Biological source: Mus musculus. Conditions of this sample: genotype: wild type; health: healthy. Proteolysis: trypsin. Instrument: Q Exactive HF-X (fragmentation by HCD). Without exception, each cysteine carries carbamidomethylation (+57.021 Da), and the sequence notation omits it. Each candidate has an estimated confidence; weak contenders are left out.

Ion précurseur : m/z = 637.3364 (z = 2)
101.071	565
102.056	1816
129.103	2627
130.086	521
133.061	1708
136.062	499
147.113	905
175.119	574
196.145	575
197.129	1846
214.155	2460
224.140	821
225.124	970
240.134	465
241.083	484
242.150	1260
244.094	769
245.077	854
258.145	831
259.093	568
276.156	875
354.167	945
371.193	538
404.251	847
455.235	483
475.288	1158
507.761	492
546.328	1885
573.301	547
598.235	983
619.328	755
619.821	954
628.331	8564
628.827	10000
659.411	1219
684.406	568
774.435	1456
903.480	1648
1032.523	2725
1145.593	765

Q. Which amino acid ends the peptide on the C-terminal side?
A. Lysine (K)

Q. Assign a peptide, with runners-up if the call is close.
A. QLEEDIAAKEK
Estimated confidence: confident, 99%
Other contenders: n/a

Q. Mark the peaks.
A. a1 (101.071), imm E (102.056), y1-H2O (129.103), y1-NH3 (130.086), y1 (147.113), a2 (214.155), b2-H2O (224.140), b2-NH3 (225.124), internal EE-H2O (241.083), b2 (242.150), internal ED (245.077), y2-H2O (258.145), internal EE (259.093), y2 (276.156), b3-NH3 (354.167), b3 (371.193), y3 (404.251), y4 (475.288), y9-H2O^2 (507.761), y5 (546.328), y10^2 (573.301), b5-NH3 (598.235), precursor-H2O^2 (628.331), precursor-NH3^2 (628.827), y6 (659.411), y7 (774.435), y8 (903.480), y9 (1032.523)

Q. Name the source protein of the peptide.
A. Tropomyosin 1, alpha (Tpm1, F8WID5), residues 38 to 48.

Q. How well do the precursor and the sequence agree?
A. m/z calculated: 637.3353. Resulting error: +1.6 ppm.